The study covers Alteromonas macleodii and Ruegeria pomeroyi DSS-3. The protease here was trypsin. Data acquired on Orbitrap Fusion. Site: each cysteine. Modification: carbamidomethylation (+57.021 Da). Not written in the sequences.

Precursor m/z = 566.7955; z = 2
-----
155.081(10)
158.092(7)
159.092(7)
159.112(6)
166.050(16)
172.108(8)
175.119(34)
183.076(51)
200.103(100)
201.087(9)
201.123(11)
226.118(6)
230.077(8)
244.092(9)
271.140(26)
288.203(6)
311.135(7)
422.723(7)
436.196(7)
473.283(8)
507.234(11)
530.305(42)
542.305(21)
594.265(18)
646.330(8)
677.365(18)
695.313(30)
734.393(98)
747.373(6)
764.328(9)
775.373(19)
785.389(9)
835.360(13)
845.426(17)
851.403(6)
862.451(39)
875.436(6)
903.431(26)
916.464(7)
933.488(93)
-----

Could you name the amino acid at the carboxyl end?
It is arginine (R).

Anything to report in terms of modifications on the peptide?
Negative.

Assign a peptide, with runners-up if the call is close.
1. AQAQGFGGQIR (confidence 99%)

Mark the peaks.
158.092 -> y1-NH3+ | 172.108 -> a2+ | 175.119 -> y1+ | 183.076 -> b2-NH3+ | 200.103 -> b2+ | 271.140 -> b3+ | 288.203 -> y2+ | 473.283 -> y4+ | 530.305 -> y5+ | 677.365 -> y6+ | 734.393 -> y7+ | 845.426 -> y8-NH3+ | 862.451 -> y8+ | 916.464 -> y9-NH3+ | 933.488 -> y9+

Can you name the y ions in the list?
y1, y2, y4, y5, y6, y7, y8 and y9.

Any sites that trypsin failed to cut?
The peptide contains none.

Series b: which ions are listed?
b2 and b3.